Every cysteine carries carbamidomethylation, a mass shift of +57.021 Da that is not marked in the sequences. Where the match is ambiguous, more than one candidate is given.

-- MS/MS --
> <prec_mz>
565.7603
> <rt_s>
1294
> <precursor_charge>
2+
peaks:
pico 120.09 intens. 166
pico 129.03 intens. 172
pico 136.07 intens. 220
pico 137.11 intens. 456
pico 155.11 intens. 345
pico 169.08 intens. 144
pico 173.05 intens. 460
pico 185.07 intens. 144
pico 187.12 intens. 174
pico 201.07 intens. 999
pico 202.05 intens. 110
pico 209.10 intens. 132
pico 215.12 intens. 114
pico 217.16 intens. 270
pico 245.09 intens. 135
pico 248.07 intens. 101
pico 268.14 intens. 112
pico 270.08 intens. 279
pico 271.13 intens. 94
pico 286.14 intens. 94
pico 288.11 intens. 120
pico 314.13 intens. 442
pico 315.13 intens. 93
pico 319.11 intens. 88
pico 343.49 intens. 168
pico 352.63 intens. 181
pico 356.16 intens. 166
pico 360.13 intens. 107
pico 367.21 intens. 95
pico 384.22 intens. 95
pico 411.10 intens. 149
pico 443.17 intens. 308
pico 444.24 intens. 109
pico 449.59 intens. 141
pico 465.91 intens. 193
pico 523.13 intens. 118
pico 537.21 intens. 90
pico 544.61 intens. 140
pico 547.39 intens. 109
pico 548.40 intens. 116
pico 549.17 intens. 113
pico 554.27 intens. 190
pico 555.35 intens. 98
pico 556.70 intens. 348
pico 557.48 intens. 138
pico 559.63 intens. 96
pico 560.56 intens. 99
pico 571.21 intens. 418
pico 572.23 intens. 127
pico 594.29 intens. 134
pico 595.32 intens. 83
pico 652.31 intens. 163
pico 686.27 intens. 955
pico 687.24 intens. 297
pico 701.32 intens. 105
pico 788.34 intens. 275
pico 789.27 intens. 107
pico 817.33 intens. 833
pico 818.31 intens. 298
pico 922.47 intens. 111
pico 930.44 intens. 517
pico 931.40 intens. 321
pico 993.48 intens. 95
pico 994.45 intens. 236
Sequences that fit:
1. AELMDQSGNR(+10.01), confident
Theoretical neutral mass: 1129.5061 Da
Share of listed intensity explained: 51%
Bond coverage: 7 of 9
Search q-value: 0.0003
Precursor neutral mass: 1129.506 Da
Peak labels: 185.07 -> y1, 356.16 -> y3, 443.17 -> y4, 571.21 -> y5, 686.27 -> y6, 817.33 -> y7, 930.44 -> y8, 465.91 -> y8++, 201.07 -> b2, 314.13 -> b3, 173.05 -> a2, 286.14 -> a3, 556.70 -> p-H2O++, 444.24 -> y4 isotope, 572.23 -> y5 isotope, 687.24 -> y6 isotope, 818.31 -> y7 isotope, 931.40 -> y8 isotope

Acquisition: Sampled organism(s): Saccharomyces cerevisiae. The sample: material: chromatin fraction. Digestion: trypsin. Setup: Orbitrap Fusion, HCD. Low-resolution MS/MS; allow 0.5 m/z on fragment masses.